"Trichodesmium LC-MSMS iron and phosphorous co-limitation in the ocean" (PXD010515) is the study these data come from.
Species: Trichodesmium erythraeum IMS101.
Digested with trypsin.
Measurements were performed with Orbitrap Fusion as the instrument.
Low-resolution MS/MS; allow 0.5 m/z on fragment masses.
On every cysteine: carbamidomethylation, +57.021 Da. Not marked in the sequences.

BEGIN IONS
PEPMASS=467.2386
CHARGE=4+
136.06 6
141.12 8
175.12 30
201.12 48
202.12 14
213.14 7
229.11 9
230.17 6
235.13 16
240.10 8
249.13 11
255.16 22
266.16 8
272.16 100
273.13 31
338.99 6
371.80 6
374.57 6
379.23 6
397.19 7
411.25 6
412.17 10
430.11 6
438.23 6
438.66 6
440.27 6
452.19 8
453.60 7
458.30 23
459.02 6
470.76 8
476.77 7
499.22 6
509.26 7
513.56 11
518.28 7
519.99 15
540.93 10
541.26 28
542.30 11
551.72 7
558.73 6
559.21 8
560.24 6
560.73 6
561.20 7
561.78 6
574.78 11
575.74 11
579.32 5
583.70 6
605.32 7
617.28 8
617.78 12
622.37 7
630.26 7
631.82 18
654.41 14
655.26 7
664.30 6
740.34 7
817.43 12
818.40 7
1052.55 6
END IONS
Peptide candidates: {"DLQEHKPHYLM[Oxidation]SVPR": "almost certain"}
Modifications: oxidation on M11
Formula: C82H128N24O24S
Precursor error: -0.1 ppm
Cleavages seen: 6 of 14
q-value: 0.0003
From protein: AMP-dependent synthetase and ligase (Tery_1829, Q114I9)
Protein positions: 288-302
Ions assigned:
136.06	immonium Y
175.12	y1
201.12	a2
229.11	b2
255.16	y2-17
272.16	y2
440.27	y4-18
458.30	y4
574.78	b9^2
631.82	b10^2